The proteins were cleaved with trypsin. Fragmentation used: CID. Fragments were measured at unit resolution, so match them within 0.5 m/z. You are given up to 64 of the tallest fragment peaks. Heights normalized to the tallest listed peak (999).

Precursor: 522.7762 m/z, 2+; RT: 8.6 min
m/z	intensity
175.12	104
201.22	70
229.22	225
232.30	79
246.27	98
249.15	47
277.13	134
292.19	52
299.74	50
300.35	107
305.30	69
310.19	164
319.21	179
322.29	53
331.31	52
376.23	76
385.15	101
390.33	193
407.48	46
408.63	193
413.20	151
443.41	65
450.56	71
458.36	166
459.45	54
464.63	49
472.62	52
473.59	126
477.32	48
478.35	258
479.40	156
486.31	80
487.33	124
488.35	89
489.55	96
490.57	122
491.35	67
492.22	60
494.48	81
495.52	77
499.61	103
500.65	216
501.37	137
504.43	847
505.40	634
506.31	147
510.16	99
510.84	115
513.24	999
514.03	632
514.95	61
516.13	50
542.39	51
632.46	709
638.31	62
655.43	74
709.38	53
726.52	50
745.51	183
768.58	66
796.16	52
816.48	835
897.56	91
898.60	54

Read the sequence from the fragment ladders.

Taking the precursor at m/z 522.7762 with its charge of 2+, we get a neutral mass of 1043.538 Da.

For the y series, read from the C-terminus and start from water plus a proton (19.018):
y1 175.12: +156.10 = R
y2 232.30: +57.18 = G
y3 319.21: +86.91 = S
y4 390.33: +71.12 = A
y6 632.46: +242.13 = tentatively E + L/I, or K/Q + N, order unknown
y7 745.51: +113.05 = L/I
y8 816.48: +70.97 = A
From the end of the y ladder to the whole peptide (MH+): 228.07 = tentatively D + L/I, or E + V, or M + P, or N + N, order unknown

From a start of one proton (1.007), the b ions read from the N-terminal end:
b2 229.22: +228.21 = tentatively D + L/I, or E + V, or M + P, or N + N, order unknown
b3 300.35: +71.13 = A
b4 413.20: +112.85 = L/I
b6 655.43: +242.23 = tentatively E + L/I, or K/Q + N, order unknown
b7 726.52: +71.09 = A
(MH+ - H2O) less the final b ion: 300.01 = tentatively H + Y, or N + W, order unknown

That gives [228.21]AL[242.23]ASGR; these steps do not settle the rest. Leu and Ile weigh the same, so both are written L.

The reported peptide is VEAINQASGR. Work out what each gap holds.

The gap of 228.21 is VE, calculated 228.111.
The gap of 242.23 is NQ, calculated 242.102.
Whole peptide: calculated 1043.536 Da, measured 1043.538.

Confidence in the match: high, 99%
Annotation:
  175.12 y(1)
  201.22 a(2)
  229.22 b(2)
  232.30 y(2)
  300.35 b(3)
  319.21 y(3)
  390.33 y(4)
  413.20 b(4)
  473.59 y(9)²⁺
  501.37 y(5)-NH3
  632.46 y(6)
  655.43 b(6)
  709.38 b(7)-NH3
  726.52 b(7)
  745.51 y(7)
  816.48 y(8)